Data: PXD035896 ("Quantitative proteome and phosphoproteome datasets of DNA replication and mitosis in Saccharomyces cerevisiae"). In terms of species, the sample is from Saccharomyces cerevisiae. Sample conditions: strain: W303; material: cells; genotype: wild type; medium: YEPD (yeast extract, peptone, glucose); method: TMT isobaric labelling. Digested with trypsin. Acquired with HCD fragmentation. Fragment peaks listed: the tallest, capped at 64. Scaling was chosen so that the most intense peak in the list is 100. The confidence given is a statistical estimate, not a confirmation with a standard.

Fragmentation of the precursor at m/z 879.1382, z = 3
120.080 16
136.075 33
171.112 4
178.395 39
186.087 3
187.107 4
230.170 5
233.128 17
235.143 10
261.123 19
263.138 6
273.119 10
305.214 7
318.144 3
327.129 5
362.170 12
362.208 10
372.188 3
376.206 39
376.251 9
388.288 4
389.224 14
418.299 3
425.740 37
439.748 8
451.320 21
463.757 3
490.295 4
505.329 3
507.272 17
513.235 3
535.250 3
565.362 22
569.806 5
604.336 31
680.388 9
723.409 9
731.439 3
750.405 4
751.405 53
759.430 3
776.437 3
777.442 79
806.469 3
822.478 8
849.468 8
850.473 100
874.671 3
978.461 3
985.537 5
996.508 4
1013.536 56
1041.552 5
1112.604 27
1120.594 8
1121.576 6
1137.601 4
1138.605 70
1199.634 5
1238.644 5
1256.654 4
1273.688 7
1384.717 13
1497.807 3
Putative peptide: [TMTpro]-ANNFVYVSGQIPYTPDNK[TMTpro] [0.99]
Modifications: a TMTpro tag on the N-terminus and a TMTpro tag on K18 | Chemical formula: C108[13C]14H185N25[15N]4O35 | Backbone bonds with an ion: 17 of 17 | Organism: Saccharomyces cerevisiae | Precursor neutral mass: 2634.393 Da | Residues the ladder does not order: none
Assignments: 120.080: immonium F; 136.075: immonium Y; 186.087: internal-GQ; 187.107: internal-VS; 233.128: internal-PY-CO; 235.143: internal-VY-CO; 261.123: internal-PY; 263.138: internal-VY; 273.119: internal-SGQ; 305.214: cleaved tag; 327.129: internal-PDN; 362.170: internal-PYT; 362.208: internal-VYV; 372.188: internal-VSGQ; 376.251: b1+; 389.224: y4++; 439.748: y5++; 451.320: y1+; 490.295: b2+; 565.362: y2+; 569.806: y7++; 604.336: b3+; 680.388: y3+; 723.409: a4+; 751.405: b4+; 759.430: y4-H2O+; 777.442: y4+; 822.478: a5+; 850.473: b5+; 985.537: a6+; 996.508: b6-NH3+; 1013.536: b6+; 1041.552: y6+; 1112.604: b7+; 1120.594: y7-H2O+; 1121.576: y7-NH3+; 1138.605: y7+; 1199.634: b8+; 1238.644: b9-H2O+; 1256.654: b9+; 1384.717: b10+; 1497.807: b11+